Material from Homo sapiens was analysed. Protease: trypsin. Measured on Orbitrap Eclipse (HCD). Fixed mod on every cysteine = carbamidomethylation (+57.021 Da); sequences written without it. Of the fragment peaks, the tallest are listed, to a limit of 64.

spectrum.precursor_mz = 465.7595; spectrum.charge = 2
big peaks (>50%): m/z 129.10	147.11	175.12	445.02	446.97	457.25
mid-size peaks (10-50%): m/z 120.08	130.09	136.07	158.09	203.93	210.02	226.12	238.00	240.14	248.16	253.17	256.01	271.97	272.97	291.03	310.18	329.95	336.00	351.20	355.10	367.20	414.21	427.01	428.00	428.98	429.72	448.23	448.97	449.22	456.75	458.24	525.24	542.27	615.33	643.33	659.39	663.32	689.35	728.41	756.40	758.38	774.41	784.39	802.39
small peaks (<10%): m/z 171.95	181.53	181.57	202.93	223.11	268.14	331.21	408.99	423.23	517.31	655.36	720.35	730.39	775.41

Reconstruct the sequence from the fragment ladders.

Precursor: m/z 465.7595; charge: 2+; neutral mass: 929.504 Da.

y series, C-terminal end first, starting from the mass of water plus a proton (19.018):
y1 175.12: +156.10 = R
y? 517.31: +342.19 = a gap consistent with R + W
y? 774.41: +257.10 = a gap consistent with A + W, or C(+57.02) + P, or E + Q
Difference between MH+ and the last y ion: 156.10 = R

b series, N-terminal residue first, counted from a proton (1.007):
b? 414.21: +413.20 = an unresolved gap
b? 542.27: +128.06 = Q
b? 643.33: +101.06 = T
b? 756.40: +113.07 = L/I
What is left from the last b ion to MH+ less water: 156.10 = R

Together the steps give R<257.10>QTLR, with each open stretch written as its mass. L is written for L/I.

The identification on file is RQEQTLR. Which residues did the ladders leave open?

QE weighs 257.101, for the gap of 257.10.
Its calculated mass is 929.504 Da, and the precursor gives 929.504.

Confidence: 0.99
Identified fragments: 158.09 is y1-NH3, 175.12 is y1, 268.14 is b2-NH3, 414.21 is b3, 456.75 is precursor-H2O 2+, 457.25 is precursor-NH3 2+, 517.31 is y4, 525.24 is b4-NH3, 542.27 is b4, 615.33 is a5, 643.33 is b5, 728.41 is a6, 756.40 is b6, 774.41 is y6